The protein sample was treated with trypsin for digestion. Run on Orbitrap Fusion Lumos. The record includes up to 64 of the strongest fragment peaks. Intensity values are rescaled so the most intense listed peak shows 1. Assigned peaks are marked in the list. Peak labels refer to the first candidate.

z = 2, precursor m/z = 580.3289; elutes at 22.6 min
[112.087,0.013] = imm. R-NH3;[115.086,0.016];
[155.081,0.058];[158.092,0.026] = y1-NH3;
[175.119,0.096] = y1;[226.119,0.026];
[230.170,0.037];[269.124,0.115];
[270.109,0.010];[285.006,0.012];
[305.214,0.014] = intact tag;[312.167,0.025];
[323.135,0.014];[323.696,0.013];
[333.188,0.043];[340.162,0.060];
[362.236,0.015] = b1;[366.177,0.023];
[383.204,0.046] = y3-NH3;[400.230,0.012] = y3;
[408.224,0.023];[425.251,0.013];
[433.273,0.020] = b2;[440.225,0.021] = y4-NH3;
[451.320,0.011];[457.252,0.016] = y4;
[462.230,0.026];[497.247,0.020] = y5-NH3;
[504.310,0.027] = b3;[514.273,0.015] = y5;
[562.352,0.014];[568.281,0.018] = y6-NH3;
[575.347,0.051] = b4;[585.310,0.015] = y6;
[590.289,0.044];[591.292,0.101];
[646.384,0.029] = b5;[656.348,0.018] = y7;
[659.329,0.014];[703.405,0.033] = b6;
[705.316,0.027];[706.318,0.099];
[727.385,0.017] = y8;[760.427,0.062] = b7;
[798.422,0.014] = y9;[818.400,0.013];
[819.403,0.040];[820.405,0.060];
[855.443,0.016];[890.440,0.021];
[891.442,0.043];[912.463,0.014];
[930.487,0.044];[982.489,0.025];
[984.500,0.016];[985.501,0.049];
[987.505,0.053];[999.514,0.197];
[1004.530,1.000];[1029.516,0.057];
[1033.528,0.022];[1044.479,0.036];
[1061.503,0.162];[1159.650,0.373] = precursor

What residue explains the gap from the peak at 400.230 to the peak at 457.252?
The gap amounts to 57.022; the matching residue is glycine (G) at residue mass 57.021.

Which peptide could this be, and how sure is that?
1. (tmtpro)-GAAAAGGPQR	99%

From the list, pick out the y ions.
y1, y3, y4, y5, y6, y7, y8 and y9.

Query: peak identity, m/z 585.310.
What appears at m/z 585.310 is y6, namely the last 6 residues (AGGPQR), charge 1+.

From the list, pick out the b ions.
b1, b2, b3, b4, b5, b6 and b7.